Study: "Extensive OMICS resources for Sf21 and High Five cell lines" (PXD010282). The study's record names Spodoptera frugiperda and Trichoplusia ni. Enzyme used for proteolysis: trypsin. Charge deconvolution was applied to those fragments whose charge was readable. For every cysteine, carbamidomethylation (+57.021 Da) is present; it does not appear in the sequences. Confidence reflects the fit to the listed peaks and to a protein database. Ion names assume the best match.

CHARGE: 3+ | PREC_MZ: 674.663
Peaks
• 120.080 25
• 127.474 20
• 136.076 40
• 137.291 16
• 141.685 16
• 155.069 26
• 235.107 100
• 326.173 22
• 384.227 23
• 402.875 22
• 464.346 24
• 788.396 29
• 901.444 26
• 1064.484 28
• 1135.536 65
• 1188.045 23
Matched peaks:
| m/z | ion |
|---|---|
| 901.444 | y7 |
| 1064.484 | y8 +Y |
| 1135.536 | y9 +A |
| 788.396 | b7 |
| 235.107 | a2 |
| 326.173 | int. DPL |
| 120.080 | immonium F |
| 136.076 | immonium Y |
Sequences that fit:
#1 DFTDPLVVAYYDVDYVK (90%)
Modifications: none | Chemical formula: C96H136N18O30 | Calculated monoisotopic mass: 2020.9670 Da | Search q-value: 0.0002 | Measured neutral mass: 2020.967 Da